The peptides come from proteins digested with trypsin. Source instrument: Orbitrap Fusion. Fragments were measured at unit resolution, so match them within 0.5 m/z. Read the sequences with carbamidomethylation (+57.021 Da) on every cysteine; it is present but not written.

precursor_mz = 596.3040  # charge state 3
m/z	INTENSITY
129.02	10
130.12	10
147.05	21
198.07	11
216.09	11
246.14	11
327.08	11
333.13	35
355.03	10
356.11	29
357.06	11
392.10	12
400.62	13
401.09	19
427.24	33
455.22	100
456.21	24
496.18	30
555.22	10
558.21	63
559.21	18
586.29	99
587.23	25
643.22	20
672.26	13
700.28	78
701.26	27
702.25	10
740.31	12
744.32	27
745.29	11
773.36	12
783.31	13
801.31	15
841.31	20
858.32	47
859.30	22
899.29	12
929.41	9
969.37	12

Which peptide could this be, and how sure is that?
RQAVMNTQNTFYSVK (99%)

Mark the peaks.
a1 or y1-H2O (129.02); y1 (147.05); y2 (246.14); y3 (333.13); b3 (356.11); b7-H2O^2 (392.10); b7^2 (401.09); a4 (427.24); b4 (455.22); b4+i (456.21); y4 (496.18); a5 (558.21); b5 (586.29); b5+i (587.23); y5 (643.22); a6 (672.26); b6 (700.28); b6+i (701.26); y6 (744.32); y6+i (745.29); b7-H2O (783.31); b7 (801.31); y7-NH3 (841.31); y7 (858.32); y7+i (859.30); b8 (929.41); y8-NH3 (969.37)

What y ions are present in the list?
y1, y2, y3, y4, y5, y6 and y7.

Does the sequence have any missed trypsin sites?
The missed-cleavage count is 1, with no cut after R1.

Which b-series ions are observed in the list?
b3, b4, b5, b6, b7 and b8.